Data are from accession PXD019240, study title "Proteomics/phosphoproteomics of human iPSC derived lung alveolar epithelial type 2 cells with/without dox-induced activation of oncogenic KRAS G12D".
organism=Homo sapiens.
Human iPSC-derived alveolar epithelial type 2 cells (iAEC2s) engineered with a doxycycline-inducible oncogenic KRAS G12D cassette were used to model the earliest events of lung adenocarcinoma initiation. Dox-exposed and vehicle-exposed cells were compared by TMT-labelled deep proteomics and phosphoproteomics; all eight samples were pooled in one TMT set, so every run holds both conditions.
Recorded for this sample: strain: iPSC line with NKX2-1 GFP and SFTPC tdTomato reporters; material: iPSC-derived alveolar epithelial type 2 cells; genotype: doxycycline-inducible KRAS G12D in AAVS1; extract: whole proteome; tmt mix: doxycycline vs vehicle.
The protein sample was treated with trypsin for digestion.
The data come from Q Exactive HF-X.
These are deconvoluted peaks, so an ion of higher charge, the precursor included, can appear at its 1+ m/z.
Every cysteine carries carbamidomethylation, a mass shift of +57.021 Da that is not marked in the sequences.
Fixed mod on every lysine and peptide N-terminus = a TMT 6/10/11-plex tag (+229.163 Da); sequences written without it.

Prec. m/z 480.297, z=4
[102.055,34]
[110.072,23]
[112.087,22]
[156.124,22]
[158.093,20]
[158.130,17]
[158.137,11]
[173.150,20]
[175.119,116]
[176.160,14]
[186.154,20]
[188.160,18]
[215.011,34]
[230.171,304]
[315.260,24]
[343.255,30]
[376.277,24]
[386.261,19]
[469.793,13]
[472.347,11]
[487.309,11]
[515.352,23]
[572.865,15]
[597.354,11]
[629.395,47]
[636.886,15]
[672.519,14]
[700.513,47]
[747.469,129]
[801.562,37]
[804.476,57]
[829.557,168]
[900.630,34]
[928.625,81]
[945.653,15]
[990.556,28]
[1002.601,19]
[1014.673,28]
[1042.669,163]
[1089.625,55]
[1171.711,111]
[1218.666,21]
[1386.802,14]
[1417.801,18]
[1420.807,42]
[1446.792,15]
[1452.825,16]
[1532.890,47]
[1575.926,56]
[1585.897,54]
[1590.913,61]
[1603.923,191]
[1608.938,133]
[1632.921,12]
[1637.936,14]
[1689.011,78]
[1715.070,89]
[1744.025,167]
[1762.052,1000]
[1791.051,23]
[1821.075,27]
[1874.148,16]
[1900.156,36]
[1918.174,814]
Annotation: y1 +R 175.119, y4 +TNK 747.469, y6 +NE 990.556, y7 +V 1089.625, y8 +E 1218.666, y9 +K 1575.926, b1 +I 343.255, b2 +K 700.513, b3 +E 829.557, b4 +V 928.625, b5 +N 1042.669, b6 +E 1171.711, b7 2+ +T 636.886, b8 +N 1386.802, y1-NH3 158.093, y2-NH3 515.352, y3-NH3 629.395, a1 315.260, a2 672.519, a3 801.562, a4 900.630, a5 1014.673, p 1918.174, imm(E) 102.055, imm(R-NH3) 112.087, tag ion 230.171
First choice: IKEVNETNKR
Probability: 0.99
Runners-up: n/a
Calculated monoisotopic mass: 1917.1616 Da | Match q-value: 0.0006 | Protein's organism: Homo sapiens